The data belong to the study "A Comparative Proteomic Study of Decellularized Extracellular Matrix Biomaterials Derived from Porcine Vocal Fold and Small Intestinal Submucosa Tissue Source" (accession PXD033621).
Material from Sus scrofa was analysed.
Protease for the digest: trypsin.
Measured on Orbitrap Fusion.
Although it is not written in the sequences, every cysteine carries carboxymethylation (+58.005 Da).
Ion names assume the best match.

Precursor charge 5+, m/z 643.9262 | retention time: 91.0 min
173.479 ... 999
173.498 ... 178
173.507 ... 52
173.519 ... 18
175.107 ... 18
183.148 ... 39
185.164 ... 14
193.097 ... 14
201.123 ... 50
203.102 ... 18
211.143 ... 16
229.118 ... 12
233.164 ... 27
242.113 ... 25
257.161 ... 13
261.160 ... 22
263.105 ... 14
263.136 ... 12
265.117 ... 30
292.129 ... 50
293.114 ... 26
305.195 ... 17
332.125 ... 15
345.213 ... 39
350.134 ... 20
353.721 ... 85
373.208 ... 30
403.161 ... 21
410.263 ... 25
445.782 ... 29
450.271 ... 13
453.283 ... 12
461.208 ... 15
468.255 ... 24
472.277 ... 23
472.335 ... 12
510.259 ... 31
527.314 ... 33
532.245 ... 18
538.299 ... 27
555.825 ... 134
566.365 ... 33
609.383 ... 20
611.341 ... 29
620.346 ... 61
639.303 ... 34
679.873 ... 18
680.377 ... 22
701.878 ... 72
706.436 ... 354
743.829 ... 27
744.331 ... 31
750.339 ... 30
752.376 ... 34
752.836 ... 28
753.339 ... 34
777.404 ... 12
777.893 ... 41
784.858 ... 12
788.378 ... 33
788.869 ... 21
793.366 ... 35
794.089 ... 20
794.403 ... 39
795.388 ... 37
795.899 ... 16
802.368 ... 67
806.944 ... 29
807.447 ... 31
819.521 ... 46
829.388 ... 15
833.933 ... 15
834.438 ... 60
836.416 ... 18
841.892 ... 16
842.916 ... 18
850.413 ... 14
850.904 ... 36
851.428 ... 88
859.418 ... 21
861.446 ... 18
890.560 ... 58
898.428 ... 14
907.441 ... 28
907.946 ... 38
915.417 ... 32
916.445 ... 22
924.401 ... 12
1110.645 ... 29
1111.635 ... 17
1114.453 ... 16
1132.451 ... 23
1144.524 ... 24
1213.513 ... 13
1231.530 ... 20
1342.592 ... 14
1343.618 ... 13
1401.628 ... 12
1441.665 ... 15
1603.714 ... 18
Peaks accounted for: 175.107 is a2+; 203.102 is b2+; 242.113 is b3-H2O+; 292.129 is internal GYA; 305.195 is y5++; 332.125 is internal YEG-H2O; 345.213 is y6-NH3++; 350.134 is internal YEG; 353.721 is y6++; 373.208 is b4+; 410.263 is y7++; 445.782 is y8++; 468.255 is y12+++; 472.277 is b5+; 527.314 is y9++; 538.299 is y14+++; 555.825 is y10++; 609.383 is y5+; 611.341 is y11-H2O++; 620.346 is y11++; 701.878 is y12++; 706.436 is y6+; 743.829 is b15-H2O++; 744.331 is b15-H2O++ isotope; 750.339 is b7+; 752.836 is b15++; 753.339 is b15++ isotope; 793.366 is b16-H2O++; 802.368 is b16++; 806.944 is y14++; 807.447 is y14++ isotope; 819.521 is y7+; 841.892 is b17-H2O++; 890.560 is y8+; 898.428 is b18-H2O++; 907.441 is b18++; 907.946 is b18++ isotope; 1110.645 is y10+; 1603.714 is b16+
Best candidate: TTGIVM(+31.99)DSGDGVTHTVPIYEGYALPHAILR (fairly confident, 85%)
Modified residues: dioxidation on M6
Precursor mass error: -0.7 ppm
Observed mass: 3214.595 Da
Stretches of unproven order: G3-I4, M6-D7, S8-T15, P17-I18, H26-R30